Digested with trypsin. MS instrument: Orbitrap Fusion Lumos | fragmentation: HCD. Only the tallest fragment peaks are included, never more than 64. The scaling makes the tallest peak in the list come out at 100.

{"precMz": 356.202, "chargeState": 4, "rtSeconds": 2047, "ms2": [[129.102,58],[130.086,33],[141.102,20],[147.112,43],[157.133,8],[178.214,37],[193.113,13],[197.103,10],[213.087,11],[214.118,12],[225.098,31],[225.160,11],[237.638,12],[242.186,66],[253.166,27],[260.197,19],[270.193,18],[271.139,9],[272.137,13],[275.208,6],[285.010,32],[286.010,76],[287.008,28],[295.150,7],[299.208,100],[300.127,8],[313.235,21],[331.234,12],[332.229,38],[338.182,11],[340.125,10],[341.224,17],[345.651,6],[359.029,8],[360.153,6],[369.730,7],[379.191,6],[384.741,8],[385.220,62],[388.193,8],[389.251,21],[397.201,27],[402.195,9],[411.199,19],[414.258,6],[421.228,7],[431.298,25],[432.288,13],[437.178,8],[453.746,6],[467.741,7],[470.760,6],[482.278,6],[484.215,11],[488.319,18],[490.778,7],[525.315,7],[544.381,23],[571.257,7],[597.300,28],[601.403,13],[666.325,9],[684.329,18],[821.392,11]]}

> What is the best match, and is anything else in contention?
LRDPDSHIVK[GG]K
Assignment confidence: very high

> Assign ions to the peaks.
385.22 b3
129.10 y1-18
147.11 y1
130.09 y1-17
597.30 b5
253.17 b2-17
389.25 y2
411.20 b7^2+
684.33 b6
488.32 y3
270.19 b2
193.11 b3^2+
601.40 y4
484.22 RDPD internal
821.39 b7
338.18 SHI internal
340.13 DSH internal
402.20 b7-18^2+
666.33 b6-18
437.18 PDSH internal
467.74 b8^2+
369.73 y5^2+
482.28 b4
470.76 y7^2+

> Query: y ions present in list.
y1, y2, y3, y4, y5 and y7.

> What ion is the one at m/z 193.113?
m/z 193.113 is identified as b3^2+, representing the first 3 residues (LRD), charge 2+.

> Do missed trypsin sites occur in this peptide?
n = 1; after R2.

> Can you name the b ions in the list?
b2, b3, b4, b5, b6, b7 and b8.